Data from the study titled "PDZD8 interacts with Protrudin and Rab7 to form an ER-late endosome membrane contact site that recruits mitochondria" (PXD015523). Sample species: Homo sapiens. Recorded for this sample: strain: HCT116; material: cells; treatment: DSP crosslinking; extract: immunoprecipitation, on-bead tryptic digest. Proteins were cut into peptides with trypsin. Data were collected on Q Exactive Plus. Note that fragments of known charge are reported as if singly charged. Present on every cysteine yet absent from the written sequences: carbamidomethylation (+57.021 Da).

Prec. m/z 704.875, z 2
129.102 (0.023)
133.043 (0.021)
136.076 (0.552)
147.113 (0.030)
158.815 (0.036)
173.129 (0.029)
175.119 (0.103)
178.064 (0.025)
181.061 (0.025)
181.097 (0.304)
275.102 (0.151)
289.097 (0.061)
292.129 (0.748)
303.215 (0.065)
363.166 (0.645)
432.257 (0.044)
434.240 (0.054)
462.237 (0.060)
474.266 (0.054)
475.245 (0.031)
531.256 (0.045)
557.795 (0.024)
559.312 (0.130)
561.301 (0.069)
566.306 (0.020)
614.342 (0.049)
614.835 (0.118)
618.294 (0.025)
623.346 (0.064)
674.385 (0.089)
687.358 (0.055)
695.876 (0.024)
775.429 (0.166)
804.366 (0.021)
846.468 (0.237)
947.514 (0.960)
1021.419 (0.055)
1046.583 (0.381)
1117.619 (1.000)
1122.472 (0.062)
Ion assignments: 175.119 -> y1 +R, 303.215 -> y2 +K, 432.257 -> y3 +E, 561.301 -> y4 +E, 674.385 -> y5 +L, 775.429 -> y6 +T, 846.468 -> y7 +A, 947.514 -> y8 +T, 474.266 -> y8 2+, 1046.583 -> y9 +V, 1117.619 -> y10 +A, 559.312 -> y10 2+, 623.346 -> y11 2+ +Q, 292.129 -> b2 +YQ, 363.166 -> b3 +A, 462.237 -> b4 +V, 614.342 -> y11-H2O 2+, 614.835 -> y11-NH3 2+, 275.102 -> b2-NH3, 434.240 -> a4, 695.876 -> prec-H2O 2+, 136.076 -> immonium Y
Proposed peptide: YQAVTATLEEKR (99%)
Mods: none
Chemical formula: C61H101N17O21
Calculated mass: 1407.7358 Da
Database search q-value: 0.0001
Stretches of unproven order: none